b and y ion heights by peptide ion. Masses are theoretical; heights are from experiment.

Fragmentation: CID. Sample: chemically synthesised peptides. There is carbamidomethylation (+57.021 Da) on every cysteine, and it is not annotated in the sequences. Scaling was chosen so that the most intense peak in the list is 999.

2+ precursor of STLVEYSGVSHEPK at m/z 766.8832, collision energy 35
244.166 131 y2
302.171 91 b3
373.208 99 y3
377.198 4 y7++
401.239 87 b4
420.714 18 y8++
502.246 61 y9++
510.267 117 y4
530.282 88 b5
566.767 75 y10++
580.783 8 b11++
597.299 503 y5
616.301 334 y11++
645.304 27 b12++
672.843 437 y12++
693.345 67 b6
693.830 67 b13++
696.367 85 y6
723.367 30 y13++
753.389 461 y7
780.377 28 b7
837.399 42 b8
840.421 702 y8
936.467 73 b9
1003.484 899 y9
1023.499 28 b10
1132.527 999 y10
1160.558 133 b11
1231.595 281 y11
1289.601 659 b12
1344.679 34 y12
1386.654 8 b13

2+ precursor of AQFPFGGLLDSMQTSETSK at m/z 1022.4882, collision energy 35
335.193 15 y3
347.171 19 b3
444.224 11 b4
464.235 21 y4
551.267 37 y5
557.240 5 y10++
591.293 62 b5
648.314 23 b6
652.315 67 y6
670.324 5 y12++
705.336 19 b7
727.346 7 y14++
780.373 46 y7
818.420 72 b8
849.406 999 y16++
911.414 46 y8
922.940 914 y17++
931.504 87 b9
998.446 137 y9
1046.531 46 b10
1113.473 199 y10
1133.563 21 b11
1226.557 162 y11
1264.603 26 b12
1339.641 47 y12
1392.662 40 b13
1396.662 61 y13
1453.684 214 y14
1493.709 23 b14
1580.741 9 b15
1600.752 20 y15
1697.805 147 y16
1709.784 17 b16
1810.832 7 b17
1844.874 18 y17
1897.864 5 b18

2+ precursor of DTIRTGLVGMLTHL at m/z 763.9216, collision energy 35
217.082 2 b2
269.161 143 y2
330.166 12 b3
370.208 100 y3
379.214 5 b7++
442.257 20 y8++
457.259 26 b9++
483.293 71 y4
486.267 72 b4
521.292 35 y10++
522.779 39 b10++
579.321 45 b11++
587.315 60 b5
599.342 136 y11++
614.333 323 y5
629.845 70 b12++
644.336 54 b6
655.884 123 y12++
671.354 231 y6
698.374 999 b13++
706.408 619 y13++
757.420 34 b7
770.423 30 y7
856.489 228 b8
883.507 25 y8
913.510 138 b9
940.528 52 y9
1041.576 86 y10
1044.551 213 b10
1157.635 343 b11
1197.677 29 y11
1258.682 501 b12
1310.761 4 y12
1395.741 12 b13

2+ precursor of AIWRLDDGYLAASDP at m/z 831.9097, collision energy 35
318.130 23 y3
371.208 18 b3
389.167 52 y4
460.204 54 y5
464.238 6 b8++
527.309 25 b4
545.769 13 b9++
573.288 76 y6
602.311 33 b10++
637.830 244 b11++
640.393 39 b5
646.810 12 y12++
673.349 354 b12++
716.865 145 b13++
736.351 30 y7
755.420 53 b6
774.378 999 b14++
793.373 46 y8
796.391 32 y14++
870.447 57 b7
908.400 20 y9
927.468 26 b8
1023.427 13 y10
1090.532 199 b9
1136.511 11 y11
1203.616 247 b10
1274.653 238 b11
1292.612 7 y12
1345.690 146 b12
1432.722 112 b13
1478.691 4 y13
1547.749 133 b14